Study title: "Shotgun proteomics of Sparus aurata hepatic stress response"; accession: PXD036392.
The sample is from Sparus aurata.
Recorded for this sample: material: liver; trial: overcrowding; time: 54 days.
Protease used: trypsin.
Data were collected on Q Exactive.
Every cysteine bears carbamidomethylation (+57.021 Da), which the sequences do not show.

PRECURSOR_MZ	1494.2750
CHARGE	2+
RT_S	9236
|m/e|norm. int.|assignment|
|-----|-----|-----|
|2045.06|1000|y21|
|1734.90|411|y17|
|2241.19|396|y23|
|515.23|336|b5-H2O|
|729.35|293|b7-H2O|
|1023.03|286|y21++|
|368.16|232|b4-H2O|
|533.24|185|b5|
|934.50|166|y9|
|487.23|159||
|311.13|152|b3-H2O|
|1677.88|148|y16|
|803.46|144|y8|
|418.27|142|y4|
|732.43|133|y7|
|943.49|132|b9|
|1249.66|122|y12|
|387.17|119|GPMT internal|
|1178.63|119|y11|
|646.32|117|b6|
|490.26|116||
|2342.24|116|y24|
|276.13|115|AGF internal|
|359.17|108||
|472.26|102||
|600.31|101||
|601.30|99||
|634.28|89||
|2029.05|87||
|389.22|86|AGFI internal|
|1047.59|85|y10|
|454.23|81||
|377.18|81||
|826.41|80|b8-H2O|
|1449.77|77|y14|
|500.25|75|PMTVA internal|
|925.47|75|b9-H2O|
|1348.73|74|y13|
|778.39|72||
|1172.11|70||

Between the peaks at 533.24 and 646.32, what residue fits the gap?
Subtraction gives 113.08, which matches the residue mass of leucine or isoleucine (L/I) (113.08).

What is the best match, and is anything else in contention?
EQAGFITPVPGGVGPMTVAMLMANTVLSAK
Estimated confidence: 0.99
Not ruled out: nothing close